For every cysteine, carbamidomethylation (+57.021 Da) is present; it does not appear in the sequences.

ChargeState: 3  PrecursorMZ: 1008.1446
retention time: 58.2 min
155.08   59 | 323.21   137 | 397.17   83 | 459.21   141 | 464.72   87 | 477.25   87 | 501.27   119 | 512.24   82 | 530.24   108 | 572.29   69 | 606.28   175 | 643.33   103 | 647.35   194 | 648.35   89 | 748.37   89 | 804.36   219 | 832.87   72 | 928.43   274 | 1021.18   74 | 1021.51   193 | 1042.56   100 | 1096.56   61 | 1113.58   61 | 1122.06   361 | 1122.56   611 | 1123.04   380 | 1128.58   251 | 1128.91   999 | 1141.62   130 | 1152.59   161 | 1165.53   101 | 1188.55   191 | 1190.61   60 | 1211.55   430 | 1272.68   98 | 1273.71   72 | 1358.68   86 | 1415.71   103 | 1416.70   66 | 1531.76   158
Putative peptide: GLPGPPGAPGPQGFQGPP[Oxidation]GEPGEP[Oxidation]GGSGPMGPR (30%) or none of these (70%)
Peak identities:
y10 928.43
y10++ 464.72
y13 1211.55
y13++ 606.28
y17++ 804.36
y18++ 832.87
y25++ 1188.55
b8 647.35
b15 1358.68
b16 1415.71
int. PP[Oxidation]GE 397.17
int. PGPPGA 477.25

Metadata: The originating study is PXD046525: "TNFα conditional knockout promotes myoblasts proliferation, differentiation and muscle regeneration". Origin (species): Mus musculus. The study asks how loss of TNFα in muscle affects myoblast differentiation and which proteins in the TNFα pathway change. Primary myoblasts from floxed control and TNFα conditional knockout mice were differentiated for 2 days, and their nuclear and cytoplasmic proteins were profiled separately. Sample details: material: primary myoblasts; genotype: floxed control (Tnf flox); time: 2 days differentiation; extract: nuclear protein fraction. The peptides come from proteins digested with trypsin. The mass spectrometer used was Orbitrap Exploris 480, with HCD as the fragmentation method.